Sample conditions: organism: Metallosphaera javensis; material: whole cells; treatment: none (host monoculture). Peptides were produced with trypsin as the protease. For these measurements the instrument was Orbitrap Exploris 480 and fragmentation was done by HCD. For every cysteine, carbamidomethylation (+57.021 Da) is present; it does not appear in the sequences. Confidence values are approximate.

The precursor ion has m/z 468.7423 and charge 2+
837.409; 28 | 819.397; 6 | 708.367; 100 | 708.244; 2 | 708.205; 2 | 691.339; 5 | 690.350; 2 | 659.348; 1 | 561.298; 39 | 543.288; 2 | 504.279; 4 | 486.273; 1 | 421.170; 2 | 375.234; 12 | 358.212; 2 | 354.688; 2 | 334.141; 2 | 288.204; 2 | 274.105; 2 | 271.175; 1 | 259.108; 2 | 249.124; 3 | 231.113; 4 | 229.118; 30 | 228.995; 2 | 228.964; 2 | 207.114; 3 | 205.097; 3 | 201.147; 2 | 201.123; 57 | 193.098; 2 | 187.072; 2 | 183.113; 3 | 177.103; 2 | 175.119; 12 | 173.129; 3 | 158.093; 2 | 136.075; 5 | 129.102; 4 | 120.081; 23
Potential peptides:
* VEFGESIR 99%
Mods: none
Monoisotopic mass: 935.4712 Da
Precursor mass error: -1.3 ppm
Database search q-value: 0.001
Stretches of unproven order: none
Peak assignments:
175.119	y1
288.204	y2
375.234	y3
504.279	y4
561.298	y5
708.367	y6
354.688	y6(2+)
837.409	y7
229.118	b2
158.093	y1-NH3
271.175	y2-NH3
358.212	y3-NH3
543.288	y5-H2O
690.350	y6-H2O
691.339	y6-NH3
819.397	y7-H2O
201.123	a2
177.103	internal FG-CO
187.072	internal GE
205.097	internal FG
274.105	internal GES
334.141	internal EFG
421.170	internal FGES
120.081	immonium F